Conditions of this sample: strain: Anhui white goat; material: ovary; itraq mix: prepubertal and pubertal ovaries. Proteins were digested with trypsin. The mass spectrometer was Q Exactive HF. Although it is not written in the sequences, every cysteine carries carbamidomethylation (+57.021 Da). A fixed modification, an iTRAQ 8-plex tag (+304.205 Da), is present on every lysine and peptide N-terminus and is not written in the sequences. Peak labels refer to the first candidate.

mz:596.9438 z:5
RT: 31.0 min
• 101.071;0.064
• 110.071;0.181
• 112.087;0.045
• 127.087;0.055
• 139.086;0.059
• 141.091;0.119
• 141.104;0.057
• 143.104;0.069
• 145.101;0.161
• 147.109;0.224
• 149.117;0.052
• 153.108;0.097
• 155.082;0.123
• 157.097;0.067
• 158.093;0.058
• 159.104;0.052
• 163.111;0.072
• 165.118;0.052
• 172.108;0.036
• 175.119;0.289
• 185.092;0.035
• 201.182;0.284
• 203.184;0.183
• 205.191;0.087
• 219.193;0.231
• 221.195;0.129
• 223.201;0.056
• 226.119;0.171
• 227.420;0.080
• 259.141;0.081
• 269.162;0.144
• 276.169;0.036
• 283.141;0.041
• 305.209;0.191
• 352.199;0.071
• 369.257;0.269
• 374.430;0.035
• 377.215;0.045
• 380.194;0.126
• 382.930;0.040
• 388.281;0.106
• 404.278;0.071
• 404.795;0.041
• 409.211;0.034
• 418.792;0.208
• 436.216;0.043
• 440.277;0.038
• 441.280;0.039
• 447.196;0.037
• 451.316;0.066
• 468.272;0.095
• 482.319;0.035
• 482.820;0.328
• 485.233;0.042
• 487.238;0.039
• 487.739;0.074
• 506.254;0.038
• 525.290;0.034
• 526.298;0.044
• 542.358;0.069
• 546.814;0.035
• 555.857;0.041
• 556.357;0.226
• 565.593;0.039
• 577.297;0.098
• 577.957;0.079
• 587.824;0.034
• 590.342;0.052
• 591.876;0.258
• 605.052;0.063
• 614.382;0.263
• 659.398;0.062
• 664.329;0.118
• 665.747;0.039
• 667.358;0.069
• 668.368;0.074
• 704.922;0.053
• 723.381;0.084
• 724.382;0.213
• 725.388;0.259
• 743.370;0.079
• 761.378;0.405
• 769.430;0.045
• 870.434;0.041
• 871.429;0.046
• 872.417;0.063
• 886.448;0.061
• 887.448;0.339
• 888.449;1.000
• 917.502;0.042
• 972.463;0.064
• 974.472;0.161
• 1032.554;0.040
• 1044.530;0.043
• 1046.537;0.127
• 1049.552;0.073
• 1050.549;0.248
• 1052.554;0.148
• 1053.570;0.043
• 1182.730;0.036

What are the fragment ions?
175.119 (y1 +R), 276.169 (y2 +T), 377.215 (y3 +T), 506.254 (y4 +E), 577.297 (y5 +A), 664.329 (y6 +S), 761.378 (y7 +P), 369.257 (b1^2 +K), 418.792 (b2^2 +V), 482.820 (b3^2 +Q), 556.357 (b4^2 +F), 1182.730 (b5 +A), 591.876 (b5^2), 704.922 (b7^2 +PE), 614.382 (b8^3 +K), 665.747 (b10^3 +PG), 158.093 (y1-NH3), 259.141 (y2-NH3), 743.370 (y7-H2O), 871.429 (y8-H2O), 872.417 (y8-NH3), 436.216 (y8-H2O^2), 485.233 (y9-NH3^2), 283.141 (int. GPQ), 380.194 (int. PGPQ), 659.398 (int. PEK), 101.071 (immonium Q), 112.087 (immonium R-NH3)

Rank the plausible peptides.
KVQFAPEKPGPQPSAETTR
Reliability: 0.99
Other contenders: -